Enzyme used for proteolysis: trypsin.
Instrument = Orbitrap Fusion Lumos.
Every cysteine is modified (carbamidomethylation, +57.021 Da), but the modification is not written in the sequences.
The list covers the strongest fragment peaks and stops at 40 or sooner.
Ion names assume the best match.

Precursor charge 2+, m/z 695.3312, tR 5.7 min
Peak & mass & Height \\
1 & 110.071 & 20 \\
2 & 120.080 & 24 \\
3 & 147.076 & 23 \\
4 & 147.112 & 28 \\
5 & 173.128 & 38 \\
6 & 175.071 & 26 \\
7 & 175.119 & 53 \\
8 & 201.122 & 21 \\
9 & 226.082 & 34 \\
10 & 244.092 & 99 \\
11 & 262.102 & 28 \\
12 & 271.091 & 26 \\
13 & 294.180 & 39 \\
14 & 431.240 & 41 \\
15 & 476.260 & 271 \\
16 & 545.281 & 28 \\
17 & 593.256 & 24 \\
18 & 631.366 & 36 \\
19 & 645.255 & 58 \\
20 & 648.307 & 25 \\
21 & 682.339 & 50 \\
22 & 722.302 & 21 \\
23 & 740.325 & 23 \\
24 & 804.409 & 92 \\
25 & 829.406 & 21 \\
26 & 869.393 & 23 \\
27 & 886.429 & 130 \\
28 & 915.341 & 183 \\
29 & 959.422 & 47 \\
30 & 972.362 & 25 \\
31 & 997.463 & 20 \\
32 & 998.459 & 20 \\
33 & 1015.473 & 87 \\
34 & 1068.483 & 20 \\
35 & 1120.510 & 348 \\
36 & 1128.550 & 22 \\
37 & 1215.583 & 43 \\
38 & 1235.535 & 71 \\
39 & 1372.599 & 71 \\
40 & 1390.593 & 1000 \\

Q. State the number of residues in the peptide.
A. A total of 12 residues.

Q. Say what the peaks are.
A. 147.112 [y1] | 294.180 [y2] | 431.240 [y3] | 545.281 [y4] | 682.339 [y5] | 829.406 [y6] | 886.429 [y7] | 1015.473 [y8] | 1128.550 [y9] | 1215.583 [y10] | 175.071 [b2] | 262.102 [b3] | 959.422 [b9] | 869.393 [y7-NH3] | 997.463 [y8-H2O] | 244.092 [b3-H2O] | 147.076 [a2] | 110.071 [imm(H)] | 120.080 [imm(F)] | 998.459 [y8-H2O M+1]

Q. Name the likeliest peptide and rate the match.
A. SSSLEGFHNHFK - near certain, 99%

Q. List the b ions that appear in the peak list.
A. b2, b3 and b9.

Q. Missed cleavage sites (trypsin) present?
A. None were missed.